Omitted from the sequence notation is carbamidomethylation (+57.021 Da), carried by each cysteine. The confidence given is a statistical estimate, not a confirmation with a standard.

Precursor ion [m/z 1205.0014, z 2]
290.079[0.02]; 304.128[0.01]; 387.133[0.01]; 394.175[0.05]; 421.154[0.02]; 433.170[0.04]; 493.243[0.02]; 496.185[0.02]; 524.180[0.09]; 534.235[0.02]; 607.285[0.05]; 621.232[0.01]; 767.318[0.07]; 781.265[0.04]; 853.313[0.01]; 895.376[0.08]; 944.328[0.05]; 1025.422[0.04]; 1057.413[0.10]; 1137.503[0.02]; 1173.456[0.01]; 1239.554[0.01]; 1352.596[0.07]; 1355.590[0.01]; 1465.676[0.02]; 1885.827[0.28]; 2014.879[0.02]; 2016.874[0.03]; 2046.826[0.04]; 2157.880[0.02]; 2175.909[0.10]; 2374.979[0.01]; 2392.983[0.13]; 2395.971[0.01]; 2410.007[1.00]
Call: AYCEPCYINTLEQCNVCSK
Posterior probability: 99%
Elemental formula: C99H153N27O35S4
Monoisotopic mass: 2407.9905 Da
Intensity explained: 41%
Bonds covered: 12 of 18
Annotation: int(CEP) 387.133; y3 394.175; int(PCY) 421.154; y4 493.243; a4 496.185; b4 524.180; int(PCYI) 534.235; y5 607.285; b5 621.232; y6 767.318; b6 781.265; y7 895.376; b7 944.328; b8 1057.413; y9 1137.503; y11 1352.596; y12 1465.676; y15 1885.827; y16 2014.879

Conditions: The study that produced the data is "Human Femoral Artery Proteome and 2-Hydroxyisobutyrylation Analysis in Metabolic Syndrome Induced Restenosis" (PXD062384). The origin of the sample is Homo sapiens. Protease: trypsin. For these measurements the instrument was timsTOF Pro. Where isotope peaks gave a fragment's charge, it was converted to its singly charged m/z.